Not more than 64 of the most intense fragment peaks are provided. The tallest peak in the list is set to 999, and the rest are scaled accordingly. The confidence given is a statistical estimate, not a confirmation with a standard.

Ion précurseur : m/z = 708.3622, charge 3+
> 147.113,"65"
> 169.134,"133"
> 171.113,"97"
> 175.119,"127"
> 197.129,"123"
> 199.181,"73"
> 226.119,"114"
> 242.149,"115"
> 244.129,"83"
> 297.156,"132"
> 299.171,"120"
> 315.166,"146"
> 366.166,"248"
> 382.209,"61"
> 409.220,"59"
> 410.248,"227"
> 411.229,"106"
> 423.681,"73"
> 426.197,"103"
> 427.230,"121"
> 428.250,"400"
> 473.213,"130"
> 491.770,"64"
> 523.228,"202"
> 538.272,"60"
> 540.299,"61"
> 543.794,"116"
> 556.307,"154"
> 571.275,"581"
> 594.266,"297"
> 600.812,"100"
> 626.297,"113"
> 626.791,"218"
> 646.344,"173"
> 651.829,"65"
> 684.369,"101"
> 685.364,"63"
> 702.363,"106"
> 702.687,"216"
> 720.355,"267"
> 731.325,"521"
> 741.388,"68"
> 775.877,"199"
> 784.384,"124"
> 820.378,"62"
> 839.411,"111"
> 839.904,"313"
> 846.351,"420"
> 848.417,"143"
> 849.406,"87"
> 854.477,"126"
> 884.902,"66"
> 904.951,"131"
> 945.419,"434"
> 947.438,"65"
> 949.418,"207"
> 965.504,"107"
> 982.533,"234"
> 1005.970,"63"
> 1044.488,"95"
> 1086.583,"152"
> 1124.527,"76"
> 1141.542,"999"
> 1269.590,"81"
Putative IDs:
1) ADKLQQGLQPVVDHATC(cam)SR - 99%
Elemental formula: C88H147N29O30S
Calculated monoisotopic mass: 2122.0589 Da
Precursor error: +2.7 ppm
Matched intensity: 83%
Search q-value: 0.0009
Source protein: Chymotrypsin-C (CTRC, Q99895)
Location: 170-188
Cleavage: one end was not made by the enzyme
Peak assignments: y1 = 175.119, y4 = 523.228, y5 = 594.266, y6 = 731.325, y6(2+) = 366.166, y7 = 846.351, y7(2+) = 423.681, y8 = 945.419, y8(2+) = 473.213, y9 = 1044.488, y10 = 1141.542, y10(2+) = 571.275, y11 = 1269.590, y13(2+) = 720.355, y14(2+) = 784.384, y15(2+) = 848.417, y16(2+) = 904.951, b3 = 315.166, b4 = 428.250, b5 = 556.307, b6 = 684.369, b7 = 741.388, b8 = 854.477, b9 = 982.533, b9(2+) = 491.770, b10(2+) = 540.299, y10-NH3 = 1124.527, y11-H2O(2+) = 626.297, y11-NH3(2+) = 626.791, y14-NH3(2+) = 775.877, y15-H2O(2+) = 839.411, y15-NH3(2+) = 839.904, b3-H2O = 297.156, b4-NH3 = 411.229, b9-NH3 = 965.504, prec-H2O(3+) = 702.363, prec-NH3(3+) = 702.687, PV-CO internal = 169.134, GL internal = 171.113, PV internal = 197.129, QP internal = 226.119, LQ internal = 242.149, DK internal = 244.129, QGL internal = 299.171, LQQG internal = 427.230

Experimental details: The protease used was trypsin.